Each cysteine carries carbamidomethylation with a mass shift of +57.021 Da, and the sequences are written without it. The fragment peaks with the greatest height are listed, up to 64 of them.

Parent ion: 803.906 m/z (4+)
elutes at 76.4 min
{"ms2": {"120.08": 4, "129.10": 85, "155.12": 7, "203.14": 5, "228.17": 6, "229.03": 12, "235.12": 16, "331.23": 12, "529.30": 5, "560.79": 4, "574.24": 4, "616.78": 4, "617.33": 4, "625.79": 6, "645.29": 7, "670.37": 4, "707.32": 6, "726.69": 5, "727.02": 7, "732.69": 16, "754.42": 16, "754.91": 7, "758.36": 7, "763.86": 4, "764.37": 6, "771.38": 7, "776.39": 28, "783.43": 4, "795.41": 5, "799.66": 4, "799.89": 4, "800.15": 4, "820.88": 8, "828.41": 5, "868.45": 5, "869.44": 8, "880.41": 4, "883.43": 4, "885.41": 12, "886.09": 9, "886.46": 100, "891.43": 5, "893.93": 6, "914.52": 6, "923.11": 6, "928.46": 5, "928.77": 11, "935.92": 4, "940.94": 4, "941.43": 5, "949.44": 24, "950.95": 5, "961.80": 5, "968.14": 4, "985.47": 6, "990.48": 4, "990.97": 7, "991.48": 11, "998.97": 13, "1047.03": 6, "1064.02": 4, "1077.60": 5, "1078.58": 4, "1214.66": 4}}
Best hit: KLATDKNDPHLCDFIETHYLNEQVKAI, 0.90
PTMs: only the fixed ones; Chemical formula: C142H222N38O45S; Theoretical neutral mass: 3211.5972 Da; Backbone bonds with an ion: 11 of 26; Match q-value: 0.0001; From protein: Ferritin heavy chain (FTH1, P02794); Protein positions: 120-146; Protein's organism: Homo sapiens; Stretches of unproven order: K1-D5, K6-D8, P9-H10, C12-F14, I15-T17, L20-Q23, A26-I27
Annotated peaks: y2 at 203.14 | y3 at 331.23 | y8 at 914.52 | y9 at 1077.60 | y10 at 1214.66 | y16^2+ at 990.48 | y17^2+ at 1047.03 | y19^3+ at 776.39 | b5 at 529.30 | b8 at 886.46 | b10^2+ at 560.79 | b11^2+ at 617.33 | b14^2+ at 828.41 | b23^3+ at 928.46 | y6-NH3 at 670.37 | y7-H2O at 783.43 | b7-NH3 at 754.42 | b8-H2O at 868.45 | b8-NH3 at 869.44 | b16-NH3^2+ at 940.94 | b17-H2O^2+ at 990.97 | b17-NH3^2+ at 991.48 | precursor-NH3^4+ at 799.66 | int(VK) at 228.17 | int(PH) at 235.12 | F immonium at 120.08 | b16-NH3^2+ iso1 at 941.43

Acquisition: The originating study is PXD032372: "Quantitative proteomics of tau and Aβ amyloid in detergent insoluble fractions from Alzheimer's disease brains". organism=Homo sapiens. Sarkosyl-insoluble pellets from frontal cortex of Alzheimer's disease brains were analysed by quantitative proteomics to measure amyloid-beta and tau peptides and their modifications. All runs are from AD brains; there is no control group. Experimental condition: material: frontal cortex; clinical group: Alzheimer's disease. The digesting enzyme was Lys-N. Recorded with HCD fragmentation (instrument: Orbitrap Eclipse).